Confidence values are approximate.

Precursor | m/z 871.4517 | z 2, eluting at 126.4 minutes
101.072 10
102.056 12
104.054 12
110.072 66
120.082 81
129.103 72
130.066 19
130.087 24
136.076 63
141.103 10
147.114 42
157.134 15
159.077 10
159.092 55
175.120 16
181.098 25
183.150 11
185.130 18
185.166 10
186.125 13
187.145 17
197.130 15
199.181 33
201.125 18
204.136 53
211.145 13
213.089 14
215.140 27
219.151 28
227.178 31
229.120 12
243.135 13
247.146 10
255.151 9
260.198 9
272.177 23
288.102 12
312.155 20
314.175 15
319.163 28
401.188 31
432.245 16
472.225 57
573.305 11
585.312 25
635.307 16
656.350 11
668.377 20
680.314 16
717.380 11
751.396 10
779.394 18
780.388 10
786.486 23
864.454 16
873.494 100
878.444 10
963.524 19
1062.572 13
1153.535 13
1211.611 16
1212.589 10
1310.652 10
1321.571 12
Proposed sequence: WLDGAHVVFGEVLDGK [99%]
Mods: none; Monoisotopic mass: 1740.8835 Da; Precursor mass error: +3.1 ppm; Cleavages seen: 9 of 15; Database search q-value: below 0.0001; Organism: Candida albicans; Neutral mass: 1740.889 Da; Stretches of unproven order: W1-G4, A5-H6, G10-V12
Fragment annotation:
| m/z | ion |
|---|---|
| 102.056 | E immonium |
| 110.072 | H immonium |
| 120.082 | F immonium |
| 129.103 | y1-H2O |
| 130.087 | y1-NH3 |
| 147.114 | y1 |
| 159.092 | W immonium |
| 186.125 | y2-H2O |
| 204.136 | y2 |
| 272.177 | a2 |
| 319.163 | y3 |
| 432.245 | y4 |
| 472.225 | b4 |
| 680.314 | b6 |
| 717.380 | y7 |
| 751.396 | a7 |
| 779.394 | b7 |
| 864.454 | y8 |
| 878.444 | b8 |
| 963.524 | y9 |
| 1062.572 | y10 |
| 1310.652 | b12 |

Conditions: Taxonomy: Candida albicans. Proteolysis was carried out with trypsin. Run on LTQ Orbitrap Elite, fragmented with HCD.